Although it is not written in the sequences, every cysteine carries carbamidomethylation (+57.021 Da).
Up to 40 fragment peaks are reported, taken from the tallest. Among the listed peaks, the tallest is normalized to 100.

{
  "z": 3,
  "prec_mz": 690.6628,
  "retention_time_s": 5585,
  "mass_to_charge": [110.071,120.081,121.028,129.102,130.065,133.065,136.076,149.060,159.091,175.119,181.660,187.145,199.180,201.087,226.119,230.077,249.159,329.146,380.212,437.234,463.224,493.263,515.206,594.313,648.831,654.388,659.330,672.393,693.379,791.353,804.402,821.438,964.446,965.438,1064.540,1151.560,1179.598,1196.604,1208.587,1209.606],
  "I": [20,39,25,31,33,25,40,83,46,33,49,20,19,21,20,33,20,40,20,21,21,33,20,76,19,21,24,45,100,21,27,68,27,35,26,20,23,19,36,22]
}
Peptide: NDVADYLAGSGWQVTTSTGK
Confidence in the match: confident
Chemical formula: C89H136N24O33; Calculated mass: 2068.9702 Da; Precursor error: -1.7 ppm; Matched intensity: 47%; Backbone bonds with an ion: 11 of 19; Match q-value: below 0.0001; Taxon: Mycobacterium tuberculosis; Order not shown by the fragments: N1-D2, A4-D5, Y6-L7, G11-W12, T16-K20
Annotation:
mz,ion
493.26,y5
594.31,y6
693.38,y7
821.44,y8
1064.54,y10
1151.56,y11
1208.59,y12
230.08,b2
329.15,b3
515.21,b5
791.35,b7
129.10,y1-H2O
804.40,y8-NH3
136.08,immonium Y
159.09,immonium W

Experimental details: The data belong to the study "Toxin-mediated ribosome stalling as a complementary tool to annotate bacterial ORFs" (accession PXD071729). Species sampled: Mycobacterium tuberculosis H37Rv. Proteins were digested with trypsin. Instrument of acquisition: Orbitrap Eclipse.